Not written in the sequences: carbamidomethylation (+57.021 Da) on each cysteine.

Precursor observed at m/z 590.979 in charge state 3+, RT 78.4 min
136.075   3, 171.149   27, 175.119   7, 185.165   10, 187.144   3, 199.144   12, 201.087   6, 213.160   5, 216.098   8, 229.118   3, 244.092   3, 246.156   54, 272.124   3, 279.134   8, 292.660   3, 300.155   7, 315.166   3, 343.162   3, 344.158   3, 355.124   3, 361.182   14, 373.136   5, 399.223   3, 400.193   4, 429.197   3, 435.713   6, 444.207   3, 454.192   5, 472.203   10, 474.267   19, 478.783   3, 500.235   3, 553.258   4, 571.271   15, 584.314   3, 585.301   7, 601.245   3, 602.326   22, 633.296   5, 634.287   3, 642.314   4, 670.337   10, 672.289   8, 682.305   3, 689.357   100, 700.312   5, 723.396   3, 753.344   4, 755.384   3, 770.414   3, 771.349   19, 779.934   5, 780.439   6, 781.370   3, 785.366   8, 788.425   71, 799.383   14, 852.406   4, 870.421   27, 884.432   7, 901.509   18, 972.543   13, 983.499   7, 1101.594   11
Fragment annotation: 171.149 a(2) | 175.119 y(1) | 185.165 internal-IV-CO | 199.144 b(2) | 201.087 internal-AE | 213.160 internal-IV | 216.098 internal-SQ | 229.118 internal-EV | 244.092 internal-GDA | 246.156 y(2) | 272.124 internal-VGD | 292.660 y(5)-H2O++ | 300.155 internal-AEV | 315.166 internal-VSQ | 343.162 internal-VGDA | 344.158 y(3)-NH3 | 361.182 y(3) | 373.136 internal-GDAE | 429.197 internal-AEVE | 444.207 internal-SQLD | 474.267 y(4) | 553.258 b(6)-H2O | 571.271 b(6) | 584.314 y(5)-H2O | 585.301 parent-NH3+++ | 602.326 y(5) | 670.337 b(7) | 689.357 y(6) | 770.414 y(7)-H2O | 781.370 b(8)-H2O | 788.425 y(7) | 799.383 b(8) | 852.406 b(9)-H2O | 870.421 b(9) | 901.509 y(8) | 972.543 y(9) | 983.499 b(10) | 1101.594 y(10)
Shortlist:
#1 VVGDAEVEAIVSQLDAR (0.99)
Modifications: none; Elemental formula: C75H127N21O28; Calculated monoisotopic mass: 1769.9159 Da; Intensity explained: 80%; Cleavages seen: 12 of 16; Measured neutral mass: 1769.915 Da

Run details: Digestion was done with trypsin. Instrument: Q Exactive, HCD.